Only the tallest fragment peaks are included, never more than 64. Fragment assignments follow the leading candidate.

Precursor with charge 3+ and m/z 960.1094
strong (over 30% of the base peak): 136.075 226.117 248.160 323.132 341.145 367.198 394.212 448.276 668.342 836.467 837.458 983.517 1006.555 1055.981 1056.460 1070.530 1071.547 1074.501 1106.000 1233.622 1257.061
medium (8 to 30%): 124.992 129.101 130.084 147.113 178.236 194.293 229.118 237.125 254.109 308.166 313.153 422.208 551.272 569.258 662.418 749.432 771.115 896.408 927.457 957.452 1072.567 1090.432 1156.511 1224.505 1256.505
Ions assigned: 147.113 -> y_1 | 248.160 -> y_2 | 448.276 -> y_4 | 662.418 -> y_6 | 749.432 -> y_7 | 836.467 -> y_8 | 983.517 -> y_9 | 1070.530 -> y_10 | 1233.622 -> y_11 | 1106.000 -> y_20++ | 254.109 -> b_3 | 367.198 -> b_4 | 569.258 -> b_6 | 129.101 -> y_1-H2O | 130.084 -> y_1-NH3 | 1056.460 -> b_20-H2O++ | 226.117 -> a_3 | 229.118 -> int LD | 136.075 -> Imm-Y
Sequence: D[Dehydrated]GVLDSVTDQDSKDSTYSM[Oxidation]SSTLSLTK
P(correct): 75%
Alternatives: DGVLDS[Dehydrated]VTDQDSKDSTYSM[Oxidation]SSTLSLTK (prob. 5%); anything else (prob. 20%)
The site of the modification is ambiguous.
Observed mass: 2877.306 Da

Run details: Sample details: organism: Saccharomyces cerevisiae. Cleaved with trypsin. The technique used to fragment the peptides was HCD.